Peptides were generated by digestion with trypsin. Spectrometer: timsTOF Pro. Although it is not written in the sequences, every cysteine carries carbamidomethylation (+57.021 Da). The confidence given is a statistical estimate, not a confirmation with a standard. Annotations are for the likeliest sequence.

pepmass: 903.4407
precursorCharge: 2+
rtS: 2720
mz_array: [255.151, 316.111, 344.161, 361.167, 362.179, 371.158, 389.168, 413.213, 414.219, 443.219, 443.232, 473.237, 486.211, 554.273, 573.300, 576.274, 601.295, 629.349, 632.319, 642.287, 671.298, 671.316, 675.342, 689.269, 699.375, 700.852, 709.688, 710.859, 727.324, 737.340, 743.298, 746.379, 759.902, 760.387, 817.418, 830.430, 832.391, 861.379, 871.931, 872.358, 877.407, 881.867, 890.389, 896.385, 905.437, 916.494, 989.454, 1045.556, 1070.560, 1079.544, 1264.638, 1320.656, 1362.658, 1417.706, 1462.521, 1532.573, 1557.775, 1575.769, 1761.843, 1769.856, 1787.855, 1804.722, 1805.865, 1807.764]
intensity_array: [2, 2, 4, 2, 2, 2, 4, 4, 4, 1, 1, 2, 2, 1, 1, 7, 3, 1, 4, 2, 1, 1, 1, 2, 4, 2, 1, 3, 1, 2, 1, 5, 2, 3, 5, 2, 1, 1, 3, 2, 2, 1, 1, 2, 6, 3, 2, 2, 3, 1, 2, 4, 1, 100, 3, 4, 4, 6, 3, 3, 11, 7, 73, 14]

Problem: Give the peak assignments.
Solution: 413.213 -> y3 | 576.274 -> y4 | 675.342 -> y5 | 746.379 -> y6 | 817.418 -> y7 | 916.494 -> y8 | 1079.544 -> y9 | 632.319 -> y11++ | 1320.656 -> y12 | 1417.706 -> y13 | 1575.769 -> y15 | 389.168 -> b4 | 486.211 -> b5 | 727.324 -> b8 | 890.389 -> b9 | 989.454 -> b10 | 700.852 -> y13-NH3++ | 1557.775 -> y15-H2O | 371.158 -> b4-H2O | 1805.865 -> precursor | 601.295 -> PGPSYV internal

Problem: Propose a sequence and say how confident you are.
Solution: TEGTPGPSYVAAVYEHK
Match confidence: firm

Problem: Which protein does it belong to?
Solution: Biotinidase (LOC110496519, A0A8C7ULC0, Oncorhynchus mykiss), residues 28 to 44.

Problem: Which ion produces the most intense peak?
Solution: m/z 1417.706 is assigned as y13, that is, the last 13 residues (PGPSYVAAVYEHK), charge 1+.

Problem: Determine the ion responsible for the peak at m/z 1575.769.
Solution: m/z 1575.769 is due to y15, that is, the last 15 residues (GTPGPSYVAAVYEHK), charge 1+.